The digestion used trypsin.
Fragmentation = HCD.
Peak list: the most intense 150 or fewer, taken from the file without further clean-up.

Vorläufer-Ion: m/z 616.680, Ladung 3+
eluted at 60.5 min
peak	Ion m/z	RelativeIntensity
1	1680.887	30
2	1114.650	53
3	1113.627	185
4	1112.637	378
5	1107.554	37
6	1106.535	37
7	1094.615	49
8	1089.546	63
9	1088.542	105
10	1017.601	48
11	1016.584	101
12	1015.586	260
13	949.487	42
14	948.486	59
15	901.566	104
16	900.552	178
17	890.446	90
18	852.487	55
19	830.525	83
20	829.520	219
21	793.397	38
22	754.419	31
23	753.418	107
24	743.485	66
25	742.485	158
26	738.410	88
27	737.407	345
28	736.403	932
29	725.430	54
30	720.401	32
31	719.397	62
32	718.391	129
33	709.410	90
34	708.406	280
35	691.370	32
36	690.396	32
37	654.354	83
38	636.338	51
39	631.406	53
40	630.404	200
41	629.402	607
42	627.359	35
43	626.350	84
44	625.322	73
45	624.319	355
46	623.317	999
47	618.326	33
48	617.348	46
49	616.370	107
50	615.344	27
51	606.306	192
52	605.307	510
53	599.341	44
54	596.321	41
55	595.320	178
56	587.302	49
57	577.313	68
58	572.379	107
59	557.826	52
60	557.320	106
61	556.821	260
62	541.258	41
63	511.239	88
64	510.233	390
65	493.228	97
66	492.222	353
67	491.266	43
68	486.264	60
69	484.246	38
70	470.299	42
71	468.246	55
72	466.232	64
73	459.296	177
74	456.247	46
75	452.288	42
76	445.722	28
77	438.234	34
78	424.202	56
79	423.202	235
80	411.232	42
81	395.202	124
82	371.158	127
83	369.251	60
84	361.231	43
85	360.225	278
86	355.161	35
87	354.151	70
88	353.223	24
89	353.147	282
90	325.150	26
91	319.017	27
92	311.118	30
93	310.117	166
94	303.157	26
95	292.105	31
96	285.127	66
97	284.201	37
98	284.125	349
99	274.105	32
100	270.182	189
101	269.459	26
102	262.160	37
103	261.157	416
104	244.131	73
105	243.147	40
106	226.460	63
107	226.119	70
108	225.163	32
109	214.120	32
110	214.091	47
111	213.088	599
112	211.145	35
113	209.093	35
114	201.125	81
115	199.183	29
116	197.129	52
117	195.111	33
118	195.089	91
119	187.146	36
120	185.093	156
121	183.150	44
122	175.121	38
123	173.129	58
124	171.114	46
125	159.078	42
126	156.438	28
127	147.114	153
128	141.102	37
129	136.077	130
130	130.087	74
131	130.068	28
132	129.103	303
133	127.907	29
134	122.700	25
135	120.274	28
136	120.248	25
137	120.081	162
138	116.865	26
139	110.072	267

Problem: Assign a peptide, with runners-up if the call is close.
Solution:
1. HGDISLLPDASIGLVVNK - 0.99

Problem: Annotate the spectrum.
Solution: 110.072 immonium H, 129.103 y(1)-H2O, 130.087 y(1)-NH3, 147.114 y(1), 159.078 int AS, 171.114 int IG, 173.129 int IS-CO, 183.150 int LP-CO, 185.093 int PD-CO, 195.089 b(2), 201.125 int IS, 211.145 int LP, 213.088 int PD, 214.091 int PD iso1, 214.120 int VN, 243.147 y(2)-H2O, 244.131 y(2)-NH3, 261.157 y(2), 262.160 y(2) iso1, 270.182 int GLV, 274.105 int DAS, 284.125 int PDA, 284.201 int IGL, 285.127 int PDA iso1, 292.105 b(3)-H2O, 303.157 b(6)-H2O++, 310.117 b(3), 311.118 b(3) iso1, 360.225 y(3), 361.231 y(3) iso1, 369.251 int GLVV, 371.158 int PDAS, 423.202 b(4), 424.202 b(4) iso1, 459.296 y(4), 484.246 int PDASI, 492.222 b(5)-H2O, 493.228 b(5)-H2O iso1, 510.233 b(5), 511.239 b(5) iso1, 556.821 y(11)++, 557.320 y(11)++ iso1, 557.826 y(11)++ iso2, 572.379 y(5), 595.320 a(6), 596.321 a(6) iso1, 605.307 b(6)-H2O, 606.306 b(6)-H2O iso1, 623.317 b(6), 624.319 b(6) iso1, 625.322 b(6) iso2, 629.402 y(6), 630.404 y(6) iso1, 631.406 y(6) iso2, 708.406 a(7), 709.410 a(7) iso1, 718.391 b(7)-H2O, 719.397 b(7)-H2O iso1, 720.401 b(7)-H2O iso2, 736.403 b(7), 737.407 b(7) iso1, 738.410 b(7) iso2, 742.485 y(7), 743.485 y(7) iso1, 829.520 y(8), 830.525 y(8) iso1, 900.552 y(9), 948.486 b(9), 949.487 b(9) iso1, 1015.586 y(10), 1016.584 y(10) iso1, 1088.542 b(11)-H2O, 1089.546 b(11)-H2O iso1, 1094.615 y(11)-H2O, 1112.637 y(11)

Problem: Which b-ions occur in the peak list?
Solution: b2, b3, b4, b5, b6, b7 and b9.